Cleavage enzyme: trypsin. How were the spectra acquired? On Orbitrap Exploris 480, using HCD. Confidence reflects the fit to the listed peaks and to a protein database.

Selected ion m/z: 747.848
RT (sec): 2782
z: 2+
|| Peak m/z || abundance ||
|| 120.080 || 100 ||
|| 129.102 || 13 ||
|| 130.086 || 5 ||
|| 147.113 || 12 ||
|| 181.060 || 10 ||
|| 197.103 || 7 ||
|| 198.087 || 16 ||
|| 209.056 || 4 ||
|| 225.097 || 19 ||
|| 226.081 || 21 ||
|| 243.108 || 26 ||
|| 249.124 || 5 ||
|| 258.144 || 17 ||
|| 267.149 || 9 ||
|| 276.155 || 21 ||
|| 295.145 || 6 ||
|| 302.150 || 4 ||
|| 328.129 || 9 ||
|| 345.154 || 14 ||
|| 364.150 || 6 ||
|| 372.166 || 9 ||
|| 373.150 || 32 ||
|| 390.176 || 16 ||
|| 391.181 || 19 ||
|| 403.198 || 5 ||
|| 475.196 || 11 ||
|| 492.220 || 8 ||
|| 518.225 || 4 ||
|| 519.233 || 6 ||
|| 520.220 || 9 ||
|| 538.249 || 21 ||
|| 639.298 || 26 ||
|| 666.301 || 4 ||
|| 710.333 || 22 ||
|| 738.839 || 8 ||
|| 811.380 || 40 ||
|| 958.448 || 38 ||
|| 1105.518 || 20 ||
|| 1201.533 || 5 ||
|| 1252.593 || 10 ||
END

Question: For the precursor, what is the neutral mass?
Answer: Multiplying (m/z − 1.00728) by 2 gives a neutral mass of 1493.681 Da.

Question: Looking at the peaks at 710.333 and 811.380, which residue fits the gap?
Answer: Gap: 101.047 | Match: threonine (T) | Residue mass: 101.048

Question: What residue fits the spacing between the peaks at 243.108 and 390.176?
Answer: The gap is 147.068, which matches phenylalanine (F), residue mass 147.068.

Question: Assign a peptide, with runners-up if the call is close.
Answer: QNFFFTATFDEK
Conf.: 99%

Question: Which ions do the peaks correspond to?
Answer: {"y1": 147.113, "y2": 276.155, "y3": 391.181, "y4": 538.249, "y5": 639.298, "y6": 710.333, "y7": 811.380, "y8": 958.448, "y9": 1105.518, "y10": 1252.593, "b2": 243.108, "b3": 390.176, "y1-H2O": 129.102, "y1-NH3": 130.086, "y2-H2O": 258.144, "b2-H2O": 225.097, "b2-NH3": 226.081, "b3-H2O": 372.166, "b3-NH3": 373.150, "b4-H2O": 519.233, "b4-NH3": 520.220, "b5-H2O": 666.301, "b10-H2O": 1201.533, "prec-H2O^2": 738.839, "int. FT": 249.124, "int. FF-CO": 267.149, "int. FF": 295.145, "int. TFD": 364.150, "F immonium": 120.080}

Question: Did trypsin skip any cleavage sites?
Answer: It has none.